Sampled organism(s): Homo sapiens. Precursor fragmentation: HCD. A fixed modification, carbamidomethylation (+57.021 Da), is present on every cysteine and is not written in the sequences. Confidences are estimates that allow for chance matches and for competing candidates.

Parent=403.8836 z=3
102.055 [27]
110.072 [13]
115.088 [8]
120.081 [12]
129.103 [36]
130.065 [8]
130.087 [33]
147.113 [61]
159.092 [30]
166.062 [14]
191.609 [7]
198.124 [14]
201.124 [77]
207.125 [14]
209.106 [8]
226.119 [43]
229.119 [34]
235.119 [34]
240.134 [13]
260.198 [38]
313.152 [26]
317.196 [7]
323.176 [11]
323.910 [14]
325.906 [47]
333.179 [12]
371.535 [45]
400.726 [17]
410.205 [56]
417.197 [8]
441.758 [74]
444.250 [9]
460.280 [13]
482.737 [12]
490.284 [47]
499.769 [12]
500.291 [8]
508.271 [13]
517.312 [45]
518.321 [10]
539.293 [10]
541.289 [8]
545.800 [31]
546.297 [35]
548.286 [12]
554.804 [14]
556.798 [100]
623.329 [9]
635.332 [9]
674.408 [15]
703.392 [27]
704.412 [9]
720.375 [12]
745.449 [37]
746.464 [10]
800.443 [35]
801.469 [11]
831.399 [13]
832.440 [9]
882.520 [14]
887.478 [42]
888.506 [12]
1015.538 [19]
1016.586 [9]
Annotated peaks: [(147.113, "y1 +K"), (517.312, "y4 +DRV"), (703.392, "y5 +W"), (800.443, "y6 +P"), (400.726, "y6++"), (887.478, "y7 +S"), (1015.538, "y8 +Q"), (508.271, "y8++"), (556.798, "y9++ +P"), (371.535, "y9+++"), (323.176, "b3 +PPQ"), (410.205, "b4 +S"), (482.737, "b8++"), (129.103, "y1-H2O"), (130.087, "y1-NH3"), (548.286, "y9-NH3++"), (313.152, "int. PQS"), (159.092, "imm. W")]
Candidates: {"PPQSPWDRVK": 0.99}
Modifications: none | Elemental formula: C55H84N16O15 | Monoisotopic mass: 1208.6302 Da | Error: -1.0 ppm | Bonds covered: 8 of 9 | Organism: Homo sapiens | Order taken from the database: D7-R8